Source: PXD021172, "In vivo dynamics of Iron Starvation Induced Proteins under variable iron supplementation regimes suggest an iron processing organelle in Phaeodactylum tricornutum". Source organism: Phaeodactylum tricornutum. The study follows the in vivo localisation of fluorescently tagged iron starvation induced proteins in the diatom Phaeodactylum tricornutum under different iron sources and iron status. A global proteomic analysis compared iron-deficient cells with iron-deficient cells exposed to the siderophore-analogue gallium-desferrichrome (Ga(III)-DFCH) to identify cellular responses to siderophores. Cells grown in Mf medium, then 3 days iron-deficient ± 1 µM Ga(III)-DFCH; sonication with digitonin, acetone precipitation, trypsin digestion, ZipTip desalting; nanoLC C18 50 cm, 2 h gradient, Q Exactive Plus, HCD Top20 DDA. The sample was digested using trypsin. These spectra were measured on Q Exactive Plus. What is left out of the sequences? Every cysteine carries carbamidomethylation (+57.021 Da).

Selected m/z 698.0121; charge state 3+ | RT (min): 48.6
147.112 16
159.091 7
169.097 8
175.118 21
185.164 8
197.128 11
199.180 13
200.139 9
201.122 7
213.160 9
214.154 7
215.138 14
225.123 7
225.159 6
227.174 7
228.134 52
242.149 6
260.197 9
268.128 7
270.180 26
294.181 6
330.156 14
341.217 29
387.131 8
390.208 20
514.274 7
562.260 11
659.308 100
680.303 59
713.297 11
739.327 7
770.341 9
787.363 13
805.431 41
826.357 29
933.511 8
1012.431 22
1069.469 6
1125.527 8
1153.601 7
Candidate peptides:
* INIIFQQGNNYQPGDSQR [0.90]
Calculated monoisotopic mass: 2091.0134 Da; Mass error: +0.5 ppm; Share of listed intensity explained: 45%; Bond coverage: 7 of 17; Order not shown by the fragments: I1-N2, I4-Y11, G14-D15, S16-Q17
Labelled peaks:
* 175.118 = y1
* 199.180 = int(II-28)
* 200.139 = a2
* 227.174 = int(II)
* 228.134 = b2
* 330.156 = y6^2
* 341.217 = b3
* 390.208 = y3
* 562.260 = y5
* 659.308 = y6
* 770.341 = y7-17
* 787.363 = y7